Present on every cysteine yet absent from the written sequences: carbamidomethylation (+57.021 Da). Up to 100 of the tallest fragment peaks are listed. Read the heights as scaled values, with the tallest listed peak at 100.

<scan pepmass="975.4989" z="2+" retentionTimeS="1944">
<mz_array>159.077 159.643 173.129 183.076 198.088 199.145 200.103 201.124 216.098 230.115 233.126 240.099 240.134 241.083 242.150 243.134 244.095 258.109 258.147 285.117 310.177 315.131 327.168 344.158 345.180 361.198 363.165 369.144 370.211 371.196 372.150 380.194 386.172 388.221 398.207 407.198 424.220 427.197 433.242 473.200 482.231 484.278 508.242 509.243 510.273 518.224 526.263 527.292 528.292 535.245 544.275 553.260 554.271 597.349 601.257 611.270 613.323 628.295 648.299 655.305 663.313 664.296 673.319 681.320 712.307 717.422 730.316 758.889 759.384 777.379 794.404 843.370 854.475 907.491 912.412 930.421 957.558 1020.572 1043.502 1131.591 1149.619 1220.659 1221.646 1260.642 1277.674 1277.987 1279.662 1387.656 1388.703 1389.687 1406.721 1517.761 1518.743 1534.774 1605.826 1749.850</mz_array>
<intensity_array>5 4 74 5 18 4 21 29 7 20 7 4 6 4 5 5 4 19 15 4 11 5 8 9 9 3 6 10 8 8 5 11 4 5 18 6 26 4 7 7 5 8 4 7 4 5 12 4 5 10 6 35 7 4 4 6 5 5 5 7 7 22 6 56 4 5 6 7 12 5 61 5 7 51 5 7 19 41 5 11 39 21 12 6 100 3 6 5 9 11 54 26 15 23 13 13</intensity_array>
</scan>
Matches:
1) SIGSAQEGAELLLQENYK | 99%
Elemental formula: C84H136N22O31
Explained intensity: 80%
Cleavages seen: 15 of 17
Precursor neutral mass: 1948.983 Da
Residues whose order the peaks leave open: S1-I2, Y17-K18
Assigned peaks:
mz,ion
159.077,internal-SA
173.129,a2
198.088,internal-GSA-H2O
200.103,internal-AQ
201.124,b2
216.098,internal-GSA
230.115,internal-QE-CO
240.099,internal-QE-H2O
240.134,b3-H2O
242.150,internal-LQ
243.134,internal-EL
244.095,internal-EN
258.109,internal-QE
258.147,b3
310.177,y2
315.131,internal-QEG
327.168,b4-H2O
344.158,internal-GSAQ
345.180,b4
371.196,internal-LQE
372.150,internal-QEN
398.207,b5-H2O
407.198,y3-NH3
424.220,y3
484.278,internal-LLQE
526.263,b6-H2O
535.245,y4-H2O
544.275,b6
553.260,y4
655.305,b7-H2O
663.313,y5-H2O
664.296,y5-NH3
673.319,b7
681.320,y5
758.889,y13-H2O++
759.384,y13-NH3++
777.379,y6-NH3
794.404,y6
907.491,y7
912.412,b10-H2O
930.421,b10
1020.572,y8
1043.502,b11
1131.591,y9-H2O
1149.619,y9
1220.659,y10
1260.642,y11-NH3
1277.674,y11
1388.703,y12-H2O
1389.687,y12-NH3
1406.721,y12
1517.761,y13-NH3
1534.774,y13
1605.826,y14
1749.850,y16

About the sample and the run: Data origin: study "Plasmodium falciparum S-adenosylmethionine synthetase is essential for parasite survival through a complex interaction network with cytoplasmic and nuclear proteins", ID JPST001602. Digest: trypsin. Which fragmentation method? HCD.